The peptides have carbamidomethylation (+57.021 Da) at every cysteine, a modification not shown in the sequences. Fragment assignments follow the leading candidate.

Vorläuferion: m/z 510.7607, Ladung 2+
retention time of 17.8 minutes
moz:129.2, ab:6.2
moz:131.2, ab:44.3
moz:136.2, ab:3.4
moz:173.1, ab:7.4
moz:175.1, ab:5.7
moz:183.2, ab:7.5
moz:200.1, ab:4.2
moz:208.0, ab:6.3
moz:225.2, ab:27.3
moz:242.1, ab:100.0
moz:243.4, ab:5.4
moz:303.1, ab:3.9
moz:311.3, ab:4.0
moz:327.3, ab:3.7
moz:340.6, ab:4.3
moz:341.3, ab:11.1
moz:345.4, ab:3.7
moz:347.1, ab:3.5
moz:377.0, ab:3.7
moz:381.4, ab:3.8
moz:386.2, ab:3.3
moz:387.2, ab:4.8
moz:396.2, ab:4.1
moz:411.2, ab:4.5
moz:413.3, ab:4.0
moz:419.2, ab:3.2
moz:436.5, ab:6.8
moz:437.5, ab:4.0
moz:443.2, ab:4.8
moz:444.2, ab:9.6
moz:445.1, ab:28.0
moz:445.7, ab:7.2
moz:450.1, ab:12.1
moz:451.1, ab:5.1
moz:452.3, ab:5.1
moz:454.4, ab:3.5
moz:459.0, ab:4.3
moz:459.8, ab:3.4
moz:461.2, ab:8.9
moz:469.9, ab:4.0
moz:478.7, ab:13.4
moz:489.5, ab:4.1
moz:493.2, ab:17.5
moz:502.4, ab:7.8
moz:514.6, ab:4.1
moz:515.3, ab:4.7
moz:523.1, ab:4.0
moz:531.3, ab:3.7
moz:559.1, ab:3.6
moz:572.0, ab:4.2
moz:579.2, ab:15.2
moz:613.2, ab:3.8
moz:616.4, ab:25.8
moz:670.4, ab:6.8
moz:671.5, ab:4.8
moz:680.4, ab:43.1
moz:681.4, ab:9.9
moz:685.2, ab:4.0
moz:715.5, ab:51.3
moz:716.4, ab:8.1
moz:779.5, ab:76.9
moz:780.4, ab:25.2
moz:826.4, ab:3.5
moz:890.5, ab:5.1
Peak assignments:
| m/z | ion |
|---|---|
| 175.1 | y1 +R |
| 303.1 | y2 +Q |
| 450.1 | y3 +M(ox) |
| 579.2 | y4 +E |
| 680.4 | y5 +T |
| 779.5 | y6 +V |
| 242.1 | b2 +LQ |
| 341.3 | b3 +V |
| 890.5 | y7-NH3 |
| 445.1 | y7-H2O++ |
| 225.2 | b2-NH3 |
| 681.4 | y5 iso1 |
| 780.4 | y6 iso1 |
First choice: LQVTEM(ox)QR (confidence 0.99)
Modified residues: oxidation on M6
Monoisotopic mass: 1019.5070 Da
Precursor error: -0.1 ppm
Intensity explained: 49%
Neutral mass: 1019.507 Da
Stretches of unproven order: L1-Q2

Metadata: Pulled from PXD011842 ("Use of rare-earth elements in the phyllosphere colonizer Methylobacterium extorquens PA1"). The sample under study is from Methylorubrum extorquens PA1. The proteins were cleaved with trypsin. The measurements used Orbitrap Fusion as the mass spectrometer and HCD for fragmentation. MS2 resolution: low (0.5 m/z tolerance).